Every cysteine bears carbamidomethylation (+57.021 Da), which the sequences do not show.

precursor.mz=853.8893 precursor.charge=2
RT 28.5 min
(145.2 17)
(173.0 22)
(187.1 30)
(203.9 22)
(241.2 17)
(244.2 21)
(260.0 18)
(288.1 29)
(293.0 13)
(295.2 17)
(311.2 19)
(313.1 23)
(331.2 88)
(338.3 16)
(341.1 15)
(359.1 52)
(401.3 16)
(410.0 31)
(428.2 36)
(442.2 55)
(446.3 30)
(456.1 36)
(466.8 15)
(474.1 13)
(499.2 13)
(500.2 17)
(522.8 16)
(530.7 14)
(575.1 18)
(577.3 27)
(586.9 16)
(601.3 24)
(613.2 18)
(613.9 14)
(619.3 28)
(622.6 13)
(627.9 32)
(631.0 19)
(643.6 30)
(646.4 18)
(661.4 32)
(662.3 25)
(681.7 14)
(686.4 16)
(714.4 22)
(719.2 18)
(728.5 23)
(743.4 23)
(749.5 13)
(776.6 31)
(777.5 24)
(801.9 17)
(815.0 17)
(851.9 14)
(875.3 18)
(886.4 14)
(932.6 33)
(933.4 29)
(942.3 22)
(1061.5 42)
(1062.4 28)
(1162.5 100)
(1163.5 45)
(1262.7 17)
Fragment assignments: 331.2 (y3 +PSK), 661.4 (y6 +TTQ), 776.6 (y7 +D), 875.3 (y8 +V), 932.6 (y9 +G), 466.8 (y9^2), 1061.5 (y10 +Q[+0.9840]), 1162.5 (y11 +T), 187.1 (b2 +AD), 359.1 (b4 +GN[+0.9840]), 446.3 (b5 +S), 646.4 (b7 +VT), 313.1 (y3-18), 442.2 (y4-17), 341.1 (b4-18), 428.2 (b5-18), 1062.4 (y10 M+1), 1163.5 (y11 M+1)
Ranking:
#1 ADGN[+0.9840]SVTQ[+0.9840]GVDTTQPSK | 0.80
#2 ADGN[+0.9840]SVTQGVDTTQ[+0.9840]PSK | 0.15
The peaks do not settle the modification site.

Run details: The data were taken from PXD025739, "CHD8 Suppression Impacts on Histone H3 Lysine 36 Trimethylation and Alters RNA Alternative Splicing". The sample analysed here came from Homo sapiens. The sample: strain: iPSC-derived neural progenitor line GM8330-8; material: nuclear fraction; treatment: CHD8 immunoprecipitation (antibody NB100-60418, C-terminal); extract: co-immunoprecipitate, in-gel trypsin digest. Proteins were subjected to digestion with trypsin. Fragmentation: HCD; instrument: Orbitrap Fusion. MS2 resolution: low (0.5 m/z tolerance).